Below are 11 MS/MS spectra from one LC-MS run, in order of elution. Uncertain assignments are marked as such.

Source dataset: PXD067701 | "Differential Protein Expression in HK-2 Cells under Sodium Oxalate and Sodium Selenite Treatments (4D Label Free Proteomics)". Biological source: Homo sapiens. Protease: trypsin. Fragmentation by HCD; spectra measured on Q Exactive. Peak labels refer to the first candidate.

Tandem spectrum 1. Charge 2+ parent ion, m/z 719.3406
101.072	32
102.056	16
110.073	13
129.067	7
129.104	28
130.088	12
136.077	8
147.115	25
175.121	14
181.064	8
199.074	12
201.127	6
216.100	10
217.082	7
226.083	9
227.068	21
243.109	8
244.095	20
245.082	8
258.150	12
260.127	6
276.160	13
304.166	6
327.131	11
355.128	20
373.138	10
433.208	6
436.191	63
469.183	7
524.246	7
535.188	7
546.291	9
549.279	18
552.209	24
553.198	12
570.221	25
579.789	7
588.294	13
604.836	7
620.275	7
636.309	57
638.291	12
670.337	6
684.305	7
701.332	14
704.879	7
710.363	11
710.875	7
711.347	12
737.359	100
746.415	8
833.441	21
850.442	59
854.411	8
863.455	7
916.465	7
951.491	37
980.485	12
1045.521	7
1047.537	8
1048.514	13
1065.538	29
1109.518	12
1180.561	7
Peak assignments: [(147.115, "y1+"), (276.160, "y2+"), (436.191, "y3+"), (549.279, "y4+"), (636.309, "y5+"), (737.359, "y6+"), (850.442, "y7+"), (951.491, "y8+"), (1065.538, "y9+"), (245.082, "b2+"), (373.138, "b3+"), (129.104, "y1-H2O+"), (130.088, "y1-NH3+"), (258.150, "y2-H2O+"), (1047.537, "y9-H2O+"), (1048.514, "y9-NH3+"), (588.294, "y10-H2O++"), (227.068, "b2-H2O+"), (355.128, "b3-H2O+"), (570.221, "b5-H2O+"), (102.056, "a1+"), (217.082, "a2+"), (201.127, "SI internal"), (216.100, "NT internal"), (244.095, "DQ internal"), (101.072, "immonium Q")]
Top hit: EDQNTLTSIC[+57.0215]EK
Conf.: very strong
Competing matches: n/a
Theoretical neutral mass: 1436.6453 Da
Source protein: Exportin-2 (CSE1L, P55060)
Organism: Homo sapiens

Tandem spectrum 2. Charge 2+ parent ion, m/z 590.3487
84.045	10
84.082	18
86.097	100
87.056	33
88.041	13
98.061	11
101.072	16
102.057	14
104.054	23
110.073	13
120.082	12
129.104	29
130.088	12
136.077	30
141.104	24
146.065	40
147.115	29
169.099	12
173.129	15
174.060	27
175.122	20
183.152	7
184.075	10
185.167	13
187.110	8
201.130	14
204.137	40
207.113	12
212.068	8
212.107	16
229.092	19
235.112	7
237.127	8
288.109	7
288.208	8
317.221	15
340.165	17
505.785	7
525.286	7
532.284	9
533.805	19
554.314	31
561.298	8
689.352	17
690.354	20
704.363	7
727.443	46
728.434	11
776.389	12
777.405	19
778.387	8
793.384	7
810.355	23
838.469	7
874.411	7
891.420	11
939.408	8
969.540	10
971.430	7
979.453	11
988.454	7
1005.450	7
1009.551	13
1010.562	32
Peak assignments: [(147.115, "y1+"), (727.443, "y7+"), (969.540, "y9+"), (533.805, "y10++"), (129.104, "y1-H2O+"), (130.088, "y1-NH3+"), (838.469, "y8-NH3+"), (525.286, "y10-NH3++"), (532.284, "b5-H2O+"), (183.152, "a2+"), (84.045, "immonium Q-NH3"), (84.082, "immonium K-NH3"), (86.097, "immonium L/I"), (87.056, "immonium N"), (101.072, "immonium Q")]
Top hit: IPNQPPLTATK
Conf.: moderate
Competing matches: n/a

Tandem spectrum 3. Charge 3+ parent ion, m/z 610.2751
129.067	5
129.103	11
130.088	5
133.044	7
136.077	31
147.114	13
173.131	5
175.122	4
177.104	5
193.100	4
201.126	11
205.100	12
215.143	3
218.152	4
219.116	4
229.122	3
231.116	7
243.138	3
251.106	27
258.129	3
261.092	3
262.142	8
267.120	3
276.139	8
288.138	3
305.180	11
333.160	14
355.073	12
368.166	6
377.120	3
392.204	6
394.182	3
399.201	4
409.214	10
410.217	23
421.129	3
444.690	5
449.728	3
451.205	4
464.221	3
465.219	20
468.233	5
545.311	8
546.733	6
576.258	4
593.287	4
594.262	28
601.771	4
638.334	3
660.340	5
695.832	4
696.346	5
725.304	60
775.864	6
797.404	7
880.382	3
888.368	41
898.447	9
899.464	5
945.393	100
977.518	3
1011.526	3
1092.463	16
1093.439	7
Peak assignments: [(175.122, "y1+"), (545.311, "y5+"), (660.340, "y6+"), (797.404, "y7+"), (399.201, "y7++"), (898.447, "y8+"), (449.728, "y8++"), (1011.526, "y9+"), (638.334, "y11++"), (695.832, "y12++"), (775.864, "y13++"), (261.092, "b2-H2O+"), (421.129, "b3-H2O+"), (251.106, "a2+"), (133.044, "immonium C(cam)"), (136.077, "immonium Y")]
Top hit: DYC[+57.0215]DTYLTHDSPSVR
Conf.: strong
Competing matches: n/a
Theoretical neutral mass: 1827.7734 Da
Source protein: U1 small nuclear ribonucleoprotein C (SNRPC, P09234)
Organism: Homo sapiens

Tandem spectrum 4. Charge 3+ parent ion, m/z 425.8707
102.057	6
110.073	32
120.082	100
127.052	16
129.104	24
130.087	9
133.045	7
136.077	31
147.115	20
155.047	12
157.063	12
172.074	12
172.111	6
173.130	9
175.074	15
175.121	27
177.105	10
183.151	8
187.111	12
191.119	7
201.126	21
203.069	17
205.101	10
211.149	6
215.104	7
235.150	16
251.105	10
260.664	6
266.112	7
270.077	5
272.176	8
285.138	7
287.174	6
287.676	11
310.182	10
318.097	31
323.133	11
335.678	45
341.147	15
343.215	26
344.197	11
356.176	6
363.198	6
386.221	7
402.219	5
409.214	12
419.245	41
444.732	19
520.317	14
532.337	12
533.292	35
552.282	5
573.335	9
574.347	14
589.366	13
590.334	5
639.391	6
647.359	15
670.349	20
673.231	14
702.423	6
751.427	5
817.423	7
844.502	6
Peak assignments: no ion series assigned
Top hit: unknown

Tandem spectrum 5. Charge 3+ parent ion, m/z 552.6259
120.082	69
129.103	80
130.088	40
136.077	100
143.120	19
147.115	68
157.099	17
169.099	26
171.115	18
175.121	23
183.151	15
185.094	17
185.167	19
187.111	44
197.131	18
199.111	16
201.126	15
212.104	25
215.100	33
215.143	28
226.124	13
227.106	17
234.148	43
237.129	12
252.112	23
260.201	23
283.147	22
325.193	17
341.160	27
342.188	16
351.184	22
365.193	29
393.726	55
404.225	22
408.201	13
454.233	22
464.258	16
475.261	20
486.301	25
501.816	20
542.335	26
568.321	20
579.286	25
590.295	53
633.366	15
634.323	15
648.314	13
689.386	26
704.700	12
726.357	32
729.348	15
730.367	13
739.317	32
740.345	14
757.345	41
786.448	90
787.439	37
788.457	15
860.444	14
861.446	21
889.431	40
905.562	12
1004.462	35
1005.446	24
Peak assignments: [(147.115, "y1+"), (234.148, "y2+"), (689.386, "y6+"), (786.448, "y7+"), (393.726, "y7++"), (252.112, "b3+"), (351.184, "b4+"), (408.201, "b5+"), (129.103, "y1-H2O+"), (130.088, "y1-NH3+"), (215.143, "y4-NH3++"), (454.233, "LPDQ internal"), (120.082, "immonium F")]
Top hit: GGHVGFDSLPDQLVSK
Conf.: strong
Competing matches: n/a
Theoretical neutral mass: 1654.8315 Da
Source protein: Septin-8 (SEPTIN8, Q92599)
Organism: Homo sapiens

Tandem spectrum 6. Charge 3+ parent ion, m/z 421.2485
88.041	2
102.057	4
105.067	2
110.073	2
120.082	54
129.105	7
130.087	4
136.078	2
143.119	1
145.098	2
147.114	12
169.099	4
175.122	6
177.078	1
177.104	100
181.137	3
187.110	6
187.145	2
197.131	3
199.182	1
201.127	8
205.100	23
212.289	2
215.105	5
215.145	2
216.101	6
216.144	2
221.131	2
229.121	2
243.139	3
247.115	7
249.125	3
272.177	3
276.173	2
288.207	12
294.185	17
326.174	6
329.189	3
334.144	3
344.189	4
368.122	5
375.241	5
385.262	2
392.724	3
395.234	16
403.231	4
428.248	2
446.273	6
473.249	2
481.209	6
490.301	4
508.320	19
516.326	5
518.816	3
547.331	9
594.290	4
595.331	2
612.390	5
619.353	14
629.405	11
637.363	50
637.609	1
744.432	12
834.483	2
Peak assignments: [(175.122, "y1+"), (288.207, "y2+"), (375.241, "y3+"), (446.273, "y4+"), (547.331, "y5+"), (834.483, "y8+"), (216.101, "b2+"), (329.189, "b3+")]
Top hit: SQIVSSITASLR
Conf.: strong
Competing matches: n/a
Theoretical neutral mass: 1260.7038 Da

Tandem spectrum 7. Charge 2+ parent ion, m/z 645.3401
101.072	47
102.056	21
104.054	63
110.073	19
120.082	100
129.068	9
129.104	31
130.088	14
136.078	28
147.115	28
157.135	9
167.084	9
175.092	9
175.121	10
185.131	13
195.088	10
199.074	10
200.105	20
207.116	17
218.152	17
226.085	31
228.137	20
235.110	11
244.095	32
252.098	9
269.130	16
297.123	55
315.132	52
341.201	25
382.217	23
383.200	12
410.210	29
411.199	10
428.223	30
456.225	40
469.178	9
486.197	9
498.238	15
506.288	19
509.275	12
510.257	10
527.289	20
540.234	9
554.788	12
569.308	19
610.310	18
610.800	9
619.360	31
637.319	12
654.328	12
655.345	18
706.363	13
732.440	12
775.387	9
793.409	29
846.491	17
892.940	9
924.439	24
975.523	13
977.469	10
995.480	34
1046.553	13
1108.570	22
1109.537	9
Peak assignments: [(175.121, "y1+"), (619.360, "y5+"), (732.440, "y6+"), (846.491, "y7+"), (975.523, "y8+"), (1046.553, "y9+"), (244.095, "b2+"), (315.132, "b3+"), (226.085, "b2-H2O+"), (297.123, "b3-H2O+"), (102.056, "a1+"), (104.054, "immonium M")]
Top hit: ENAENILTVMR
Conf.: very strong
Competing matches: n/a
Theoretical neutral mass: 1288.6445 Da
Source protein: Leucine-rich PPR motif-containing protein, mitochondrial (LRPPRC, P42704)
Organism: Homo sapiens

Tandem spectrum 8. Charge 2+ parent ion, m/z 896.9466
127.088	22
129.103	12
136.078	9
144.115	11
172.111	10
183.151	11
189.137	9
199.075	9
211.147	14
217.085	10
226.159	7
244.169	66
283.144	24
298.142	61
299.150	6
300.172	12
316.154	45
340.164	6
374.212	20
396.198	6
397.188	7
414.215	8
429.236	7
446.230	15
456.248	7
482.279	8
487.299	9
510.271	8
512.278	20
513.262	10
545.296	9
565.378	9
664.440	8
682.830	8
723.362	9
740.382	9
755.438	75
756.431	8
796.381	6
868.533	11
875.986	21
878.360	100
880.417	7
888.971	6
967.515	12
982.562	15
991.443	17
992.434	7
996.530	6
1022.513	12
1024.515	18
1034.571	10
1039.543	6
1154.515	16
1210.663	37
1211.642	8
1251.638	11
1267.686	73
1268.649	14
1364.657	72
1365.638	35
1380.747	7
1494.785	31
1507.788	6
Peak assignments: [(878.360, "y7+"), (991.443, "y8+"), (1154.515, "y9+"), (1364.657, "y11+"), (682.830, "y11++"), (217.085, "b2+"), (316.154, "b3+"), (429.236, "b4+"), (129.103, "y1-H2O+"), (199.075, "b2-H2O+"), (298.142, "b3-H2O+"), (374.212, "PLY internal"), (487.299, "IPLY internal"), (136.078, "immonium Y")]
Top hit: DTVIPLYIPQC[+57.0215]GEC[+57.0215]K
Conf.: strong
Competing matches: n/a
Theoretical neutral mass: 1791.8535 Da
Source protein: Alcohol dehydrogenase class-3 (ADH5, P11766)
Organism: Homo sapiens

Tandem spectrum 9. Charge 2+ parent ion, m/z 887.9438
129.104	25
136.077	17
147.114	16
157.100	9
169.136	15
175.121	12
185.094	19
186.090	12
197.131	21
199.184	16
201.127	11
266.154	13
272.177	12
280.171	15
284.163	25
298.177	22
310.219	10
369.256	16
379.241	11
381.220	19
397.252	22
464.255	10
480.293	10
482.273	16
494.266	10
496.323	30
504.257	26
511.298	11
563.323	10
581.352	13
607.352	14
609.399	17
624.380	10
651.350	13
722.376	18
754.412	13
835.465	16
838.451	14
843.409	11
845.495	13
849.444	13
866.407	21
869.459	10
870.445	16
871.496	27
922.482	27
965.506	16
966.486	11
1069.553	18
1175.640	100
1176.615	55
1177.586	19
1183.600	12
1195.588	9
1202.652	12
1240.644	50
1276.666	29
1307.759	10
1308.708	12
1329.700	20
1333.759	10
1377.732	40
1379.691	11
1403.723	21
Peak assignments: [(175.121, "y1+"), (272.177, "y2+"), (651.350, "y5+"), (722.376, "y6+"), (835.465, "y7+"), (922.482, "y8+"), (1069.553, "y9+"), (1183.600, "y10+"), (1240.644, "y11+"), (1403.723, "y12+"), (157.100, "b2+"), (129.104, "a2+"), (136.077, "immonium Y")]
Top hit: VGNTYGNFSLATMFPR
Conf.: strong
Competing matches: n/a
Theoretical neutral mass: 1773.8508 Da
Source protein: UBX domain-containing protein 4 (UBXN4, Q92575)
Organism: Homo sapiens

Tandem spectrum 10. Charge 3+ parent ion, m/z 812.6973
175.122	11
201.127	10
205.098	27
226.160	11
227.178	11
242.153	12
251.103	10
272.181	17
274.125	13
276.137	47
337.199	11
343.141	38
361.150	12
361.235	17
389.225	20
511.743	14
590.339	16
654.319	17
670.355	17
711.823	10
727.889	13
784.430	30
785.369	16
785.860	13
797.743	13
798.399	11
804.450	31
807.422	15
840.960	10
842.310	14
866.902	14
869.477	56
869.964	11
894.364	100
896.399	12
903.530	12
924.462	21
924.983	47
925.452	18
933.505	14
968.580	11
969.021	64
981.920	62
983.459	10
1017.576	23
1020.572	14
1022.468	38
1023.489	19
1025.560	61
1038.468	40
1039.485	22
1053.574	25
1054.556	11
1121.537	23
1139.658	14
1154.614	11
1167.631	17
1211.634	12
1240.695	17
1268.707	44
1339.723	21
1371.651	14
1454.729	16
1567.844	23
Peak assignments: [(175.122, "y1+"), (894.364, "y7+"), (1022.468, "y8+"), (511.743, "y8++"), (1121.537, "y9+"), (654.319, "y10++"), (711.823, "y11++"), (785.369, "y12++"), (866.902, "y13++"), (981.920, "y15++"), (1038.468, "y16++"), (361.150, "b3+"), (343.141, "b3-H2O+")]
Top hit: SSWIDDYFDWVKPQSSC[+57.0215]C[+57.0215]R
Conf.: strong
Competing matches: n/a
Theoretical neutral mass: 2435.0311 Da
Source protein: NPC intracellular cholesterol transporter 1 (NPC1, O15118)
Organism: Homo sapiens

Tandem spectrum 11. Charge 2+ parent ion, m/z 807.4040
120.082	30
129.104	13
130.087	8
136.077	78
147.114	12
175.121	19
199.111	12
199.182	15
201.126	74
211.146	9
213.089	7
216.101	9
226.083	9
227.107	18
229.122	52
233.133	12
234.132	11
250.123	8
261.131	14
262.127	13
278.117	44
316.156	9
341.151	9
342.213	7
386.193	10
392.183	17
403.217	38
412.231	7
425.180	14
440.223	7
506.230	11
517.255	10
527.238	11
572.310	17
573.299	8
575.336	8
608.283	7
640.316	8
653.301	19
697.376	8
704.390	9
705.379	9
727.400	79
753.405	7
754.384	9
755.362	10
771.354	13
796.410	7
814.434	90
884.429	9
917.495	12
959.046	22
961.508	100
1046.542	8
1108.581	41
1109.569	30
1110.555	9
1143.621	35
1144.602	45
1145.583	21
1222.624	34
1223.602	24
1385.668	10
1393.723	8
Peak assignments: [(175.121, "y1+"), (403.217, "y3+"), (517.255, "y4+"), (727.400, "y6+"), (814.434, "y7+"), (961.508, "y8+"), (1108.581, "y9+"), (1222.624, "y10+"), (1385.668, "y11+"), (229.122, "b2+"), (392.183, "b3+"), (506.230, "b4+"), (653.301, "b5+"), (386.193, "y3-NH3+"), (796.410, "y7-H2O+"), (201.126, "a2+"), (211.146, "PL internal"), (250.123, "YN-CO internal"), (278.117, "YN internal"), (120.082, "immonium F"), (136.077, "immonium Y")]
Top hit: DIYNFFSPLNPMR
Conf.: very strong
Competing matches: n/a
Theoretical neutral mass: 1612.7708 Da
Source protein: Heterogeneous nuclear ribonucleoprotein H2 (HNRNPH2, P55795)
Organism: Homo sapiens